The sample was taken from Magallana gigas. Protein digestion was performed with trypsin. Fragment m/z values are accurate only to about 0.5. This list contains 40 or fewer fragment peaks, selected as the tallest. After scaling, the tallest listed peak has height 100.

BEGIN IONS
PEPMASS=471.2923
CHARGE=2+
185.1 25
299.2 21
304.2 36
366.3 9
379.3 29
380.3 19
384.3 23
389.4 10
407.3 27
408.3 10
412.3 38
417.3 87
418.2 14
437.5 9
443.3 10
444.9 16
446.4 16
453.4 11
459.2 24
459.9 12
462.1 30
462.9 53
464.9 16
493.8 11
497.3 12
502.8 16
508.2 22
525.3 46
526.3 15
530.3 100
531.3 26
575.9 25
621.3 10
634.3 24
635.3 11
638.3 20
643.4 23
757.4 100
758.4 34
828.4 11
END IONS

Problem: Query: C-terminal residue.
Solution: Arginine, symbol R.

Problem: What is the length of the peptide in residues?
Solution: 8 amino acid residues.

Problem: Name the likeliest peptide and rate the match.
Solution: LANLLLER
Chance of being right: 0.99
Competing matches: none in contention

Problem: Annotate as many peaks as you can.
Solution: b2+ (185.1), b3+ (299.2), y2+ (304.2), y6++ (379.3), b4+ (412.3), y3+ (417.3), y3+ M+1 (418.2), prec-H2O++ (462.1), a5+ (497.3), b5+ (525.3), b5+ M+1 (526.3), y4+ (530.3), y4+ M+1 (531.3), b6-NH3+ (621.3), b6+ (638.3), y5+ (643.4), y6+ (757.4), y6+ M+1 (758.4), y7+ (828.4)

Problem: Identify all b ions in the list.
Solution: b2, b3, b4, b5 and b6.

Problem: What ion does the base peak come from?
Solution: Peak m/z 530.3 -> y4+: the last 4 residues (LLER), charge 1+.